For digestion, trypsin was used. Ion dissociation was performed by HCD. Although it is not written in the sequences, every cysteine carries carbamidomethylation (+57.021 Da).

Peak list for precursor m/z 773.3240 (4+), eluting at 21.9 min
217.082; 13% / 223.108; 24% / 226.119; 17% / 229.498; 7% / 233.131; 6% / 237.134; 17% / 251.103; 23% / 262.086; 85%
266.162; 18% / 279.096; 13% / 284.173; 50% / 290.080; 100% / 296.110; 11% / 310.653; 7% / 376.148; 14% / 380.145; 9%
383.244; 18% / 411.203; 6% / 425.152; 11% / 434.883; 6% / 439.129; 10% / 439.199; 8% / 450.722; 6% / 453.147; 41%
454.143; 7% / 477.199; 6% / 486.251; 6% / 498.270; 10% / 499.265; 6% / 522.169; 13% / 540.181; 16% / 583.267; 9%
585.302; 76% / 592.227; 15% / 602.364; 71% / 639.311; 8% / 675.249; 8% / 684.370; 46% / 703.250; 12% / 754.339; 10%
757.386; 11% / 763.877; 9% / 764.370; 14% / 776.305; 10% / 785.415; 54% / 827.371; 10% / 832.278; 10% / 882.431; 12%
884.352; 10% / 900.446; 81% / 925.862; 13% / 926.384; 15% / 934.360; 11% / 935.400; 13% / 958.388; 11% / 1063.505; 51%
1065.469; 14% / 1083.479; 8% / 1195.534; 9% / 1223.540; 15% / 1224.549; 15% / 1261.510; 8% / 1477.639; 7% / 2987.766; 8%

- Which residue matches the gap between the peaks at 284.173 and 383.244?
  Taking the difference yields 99.071, in agreement with valine (V), residue mass 99.068.

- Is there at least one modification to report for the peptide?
  Negative.

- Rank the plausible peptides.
  CEYSYETNKPYDTDTCYDTVSDVHK
Estimated confidence: 99%

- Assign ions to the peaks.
  284.17: y2, 383.24: y3, 498.27: y4, 585.30: y5, 684.37: y6, 785.42: y7, 900.45: y8, 450.72: y8^2, 1063.51: y9, 1223.54: y10, 958.39: y16^2, 290.08: b2, 453.15: b3, 540.18: b4, 703.25: b5, 832.28: b6, 934.36: b15^2, 266.16: y2-H2O, 882.43: y8-H2O, 522.17: b4-H2O, 925.86: b15-NH3^2, 262.09: a2, 425.15: a3, 675.25: a5, 217.08: internal DT, 223.11: internal YS-CO, 237.13: internal VH, 251.10: internal YS, 279.10: internal YD, 380.15: internal EYS, 439.13: internal CYD, 477.20: internal PYDT, 592.23: internal PYDTD, 1224.55: y10 isotope

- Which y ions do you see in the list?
  y2, y3, y4, y5, y6, y7, y8, y9, y10 and y16.

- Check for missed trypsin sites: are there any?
  Missed cleavages: none.

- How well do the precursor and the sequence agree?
  The deviation from the calculated m/z of 773.3208 is +4.1 ppm.